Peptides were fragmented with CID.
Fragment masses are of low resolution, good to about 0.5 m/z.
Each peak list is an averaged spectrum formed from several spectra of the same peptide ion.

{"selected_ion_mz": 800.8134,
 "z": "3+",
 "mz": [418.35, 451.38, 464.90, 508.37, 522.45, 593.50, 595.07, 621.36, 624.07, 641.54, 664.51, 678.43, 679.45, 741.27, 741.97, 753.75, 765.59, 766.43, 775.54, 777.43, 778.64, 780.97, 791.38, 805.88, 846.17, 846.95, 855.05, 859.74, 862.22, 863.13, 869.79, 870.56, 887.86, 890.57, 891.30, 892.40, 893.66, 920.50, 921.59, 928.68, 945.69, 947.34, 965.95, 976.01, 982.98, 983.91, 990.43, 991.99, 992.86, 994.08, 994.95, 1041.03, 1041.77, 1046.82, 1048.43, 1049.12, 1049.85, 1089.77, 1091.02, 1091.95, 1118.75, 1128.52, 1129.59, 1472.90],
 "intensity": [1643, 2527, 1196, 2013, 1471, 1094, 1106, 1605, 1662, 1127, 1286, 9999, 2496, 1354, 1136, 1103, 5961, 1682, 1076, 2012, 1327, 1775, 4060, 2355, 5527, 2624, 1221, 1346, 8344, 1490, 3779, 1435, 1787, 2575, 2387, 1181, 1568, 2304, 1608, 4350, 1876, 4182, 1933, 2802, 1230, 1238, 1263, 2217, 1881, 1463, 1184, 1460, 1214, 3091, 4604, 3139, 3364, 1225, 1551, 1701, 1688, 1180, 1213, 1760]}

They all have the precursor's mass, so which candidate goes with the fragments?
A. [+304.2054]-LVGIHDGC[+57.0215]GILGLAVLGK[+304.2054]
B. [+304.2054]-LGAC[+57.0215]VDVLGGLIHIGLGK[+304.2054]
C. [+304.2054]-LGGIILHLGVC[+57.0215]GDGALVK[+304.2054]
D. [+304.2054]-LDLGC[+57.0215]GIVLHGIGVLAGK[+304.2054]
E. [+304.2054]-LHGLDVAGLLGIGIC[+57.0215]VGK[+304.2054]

Candidate B.

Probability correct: 0.99
Marked peaks: 418.35 b1 | 451.38 y1 | 464.90 y6 2+ | 508.37 y2 | 621.36 y3 | 624.07 b10 2+ | 678.43 y4 | 679.45 y4 M+1 | 741.27 y12 2+ | 791.38 y5 | 862.22 b14 2+ | 890.57 b15 2+ | 920.50 b6 | 921.59 b6 M+1 | 928.68 y6 | 947.34 b16 2+ | 991.99 y17 2+ | 1041.77 y7 | 1472.90 b12